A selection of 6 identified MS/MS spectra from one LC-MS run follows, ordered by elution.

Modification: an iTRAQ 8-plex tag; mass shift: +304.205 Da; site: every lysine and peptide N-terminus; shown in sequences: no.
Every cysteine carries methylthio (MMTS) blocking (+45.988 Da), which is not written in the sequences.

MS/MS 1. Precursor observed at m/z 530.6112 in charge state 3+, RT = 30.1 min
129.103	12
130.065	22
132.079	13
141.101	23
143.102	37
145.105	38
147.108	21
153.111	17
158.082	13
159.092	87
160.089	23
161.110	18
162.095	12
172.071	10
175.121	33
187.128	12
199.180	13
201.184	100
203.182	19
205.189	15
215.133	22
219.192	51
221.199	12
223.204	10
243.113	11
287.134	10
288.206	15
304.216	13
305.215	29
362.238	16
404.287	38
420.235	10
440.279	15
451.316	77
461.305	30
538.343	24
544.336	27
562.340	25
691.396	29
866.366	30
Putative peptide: VGTECGNQK
Match confidence: 98%
Theoretical neutral mass: 1588.8163 Da
Precursor error: -2.8 ppm
Share of listed intensity explained: 25%
Cleavages seen: 5 of 8
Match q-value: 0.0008
Protein match: Filamin-A (FLNA, P21333)
Protein's organism: Homo sapiens
Ion assignments: [(451.316, "y1"), (404.287, "b1"), (461.305, "b2"), (691.396, "b4"), (305.215, "intact tag"), (544.336, "b3-H2O"), (562.340, "b3")]

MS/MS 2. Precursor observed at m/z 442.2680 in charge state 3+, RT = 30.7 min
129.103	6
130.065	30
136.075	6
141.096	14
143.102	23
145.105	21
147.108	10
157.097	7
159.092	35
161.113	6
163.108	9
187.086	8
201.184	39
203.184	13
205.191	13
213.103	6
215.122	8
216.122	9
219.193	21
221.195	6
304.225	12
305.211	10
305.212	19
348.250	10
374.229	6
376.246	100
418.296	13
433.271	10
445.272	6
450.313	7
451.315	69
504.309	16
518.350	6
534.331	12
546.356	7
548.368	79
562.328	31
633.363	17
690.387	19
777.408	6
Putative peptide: AWAGSPK
Match confidence: 99%
Theoretical neutral mass: 1323.7760 Da
Precursor error: +4.6 ppm
Share of listed intensity explained: 53%
Cleavages seen: 6 of 6
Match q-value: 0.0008
Protein match: D-3-phosphoglycerate dehydrogenase (PHGDH, O43175)
Protein's organism: Homo sapiens
Ion assignments: [(376.246, "b1"), (548.368, "y2"), (451.315, "y1"), (159.092, "imm W"), (562.328, "b2"), (690.387, "b4"), (305.212, "intact tag"), (633.363, "b3"), (534.331, "a2"), (348.250, "a1"), (777.408, "b5")]

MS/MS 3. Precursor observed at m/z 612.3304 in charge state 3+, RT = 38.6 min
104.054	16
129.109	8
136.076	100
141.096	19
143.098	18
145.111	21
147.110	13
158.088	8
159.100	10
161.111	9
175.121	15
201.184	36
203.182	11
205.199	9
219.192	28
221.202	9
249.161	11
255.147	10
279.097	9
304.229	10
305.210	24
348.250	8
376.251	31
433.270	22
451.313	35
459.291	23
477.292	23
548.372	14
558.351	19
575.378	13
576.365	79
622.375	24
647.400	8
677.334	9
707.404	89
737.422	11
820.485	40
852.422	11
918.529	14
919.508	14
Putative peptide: ATVMLYDDGNK
Match confidence: 99%
Theoretical neutral mass: 1833.9756 Da
Precursor error: -3.4 ppm
Share of listed intensity explained: 63%
Cleavages seen: 9 of 10
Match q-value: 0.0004
Protein match: Vasodilator-stimulated phosphoprotein (VASP, P50552)
Protein's organism: Homo sapiens
Ion assignments: [(136.076, "imm Y"), (707.404, "b4"), (576.365, "b3"), (820.485, "b5"), (451.313, "y1"), (376.251, "b1"), (622.375, "y3"), (305.210, "intact tag"), (459.291, "b2-H2O"), (477.292, "b2"), (558.351, "b3-H2O"), (104.054, "imm M"), (548.372, "a3"), (852.422, "y5"), (737.422, "y4"), (279.097, "int. YD"), (348.250, "a1")]

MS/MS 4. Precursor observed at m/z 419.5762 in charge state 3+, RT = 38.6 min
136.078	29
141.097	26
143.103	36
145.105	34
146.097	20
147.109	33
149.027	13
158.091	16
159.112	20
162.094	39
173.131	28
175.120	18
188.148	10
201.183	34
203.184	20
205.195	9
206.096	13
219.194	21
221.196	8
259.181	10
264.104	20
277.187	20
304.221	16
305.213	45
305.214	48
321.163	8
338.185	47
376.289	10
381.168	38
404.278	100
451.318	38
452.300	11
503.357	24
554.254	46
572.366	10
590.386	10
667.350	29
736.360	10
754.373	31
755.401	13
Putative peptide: VVSLSEYR
Match confidence: 99%
Theoretical neutral mass: 1255.7079 Da
Precursor error: -0.9 ppm
Share of listed intensity explained: 43%
Cleavages seen: 6 of 7
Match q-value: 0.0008
Protein match: Nucleolar protein 56 (NOP56, O00567)
Protein's organism: Homo sapiens
Ion assignments: [(404.278, "b1"), (305.214, "intact tag"), (338.185, "y2"), (554.254, "y4"), (754.373, "y6"), (667.350, "y5"), (136.078, "imm Y"), (503.357, "b2"), (175.120, "y1"), (158.091, "y1-NH3"), (736.360, "y6-H2O"), (376.289, "a1"), (572.366, "b3-H2O"), (590.386, "b3"), (321.163, "y2-NH3")]

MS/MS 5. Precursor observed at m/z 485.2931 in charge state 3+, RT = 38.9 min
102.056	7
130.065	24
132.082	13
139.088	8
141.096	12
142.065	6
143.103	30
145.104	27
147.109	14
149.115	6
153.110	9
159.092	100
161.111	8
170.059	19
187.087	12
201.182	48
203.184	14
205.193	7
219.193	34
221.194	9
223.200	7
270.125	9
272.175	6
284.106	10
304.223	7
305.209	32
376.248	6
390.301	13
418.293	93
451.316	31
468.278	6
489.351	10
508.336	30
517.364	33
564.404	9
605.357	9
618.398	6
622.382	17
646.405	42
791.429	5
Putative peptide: IVEWNGK
Match confidence: 99%
Theoretical neutral mass: 1452.8550 Da
Precursor error: +1.7 ppm
Share of listed intensity explained: 52%
Cleavages seen: 6 of 6
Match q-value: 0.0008
Protein match: Lysosome membrane protein 2 (SCARB2, Q14108)
Protein's organism: Homo sapiens
Ion assignments: [(159.092, "imm W"), (418.293, "b1"), (646.405, "b3"), (517.364, "b2"), (305.209, "intact tag"), (451.316, "y1"), (508.336, "y2"), (622.382, "y3"), (390.301, "a1"), (605.357, "y3-NH3"), (102.056, "imm E"), (791.429, "y4-NH3")]

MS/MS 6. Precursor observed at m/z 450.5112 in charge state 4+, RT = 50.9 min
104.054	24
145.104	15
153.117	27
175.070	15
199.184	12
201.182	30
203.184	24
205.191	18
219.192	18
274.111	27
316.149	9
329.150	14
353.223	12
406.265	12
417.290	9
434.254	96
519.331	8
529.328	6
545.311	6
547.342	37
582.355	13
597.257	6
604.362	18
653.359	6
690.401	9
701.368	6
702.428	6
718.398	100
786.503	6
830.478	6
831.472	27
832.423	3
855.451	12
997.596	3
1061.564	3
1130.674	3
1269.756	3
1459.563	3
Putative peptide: EIGNIISDAMK
Match confidence: 99%
Theoretical neutral mass: 1798.0120 Da
Precursor error: +2.1 ppm
Share of listed intensity explained: 55%
Cleavages seen: 7 of 10
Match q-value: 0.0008
Protein match: 60 kDa heat shock protein, mitochondrial (HSPD1, P10809)
Protein's organism: Homo sapiens
Ion assignments: [(718.398, "b4"), (434.254, "b1"), (547.342, "b2"), (831.472, "b5"), (104.054, "imm M"), (604.362, "b3"), (582.355, "y2"), (855.451, "y5"), (406.265, "a1"), (316.149, "int. ISD"), (529.328, "b2-H2O"), (701.368, "b4-NH3")]

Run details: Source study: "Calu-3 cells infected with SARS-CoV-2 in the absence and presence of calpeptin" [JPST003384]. Organism: Homo sapiens. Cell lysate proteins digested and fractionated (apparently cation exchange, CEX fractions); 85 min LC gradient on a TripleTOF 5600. Sample conditions: strain: Calu-3; material: cells. Digestion: trypsin. MS used: TripleTOF 5600.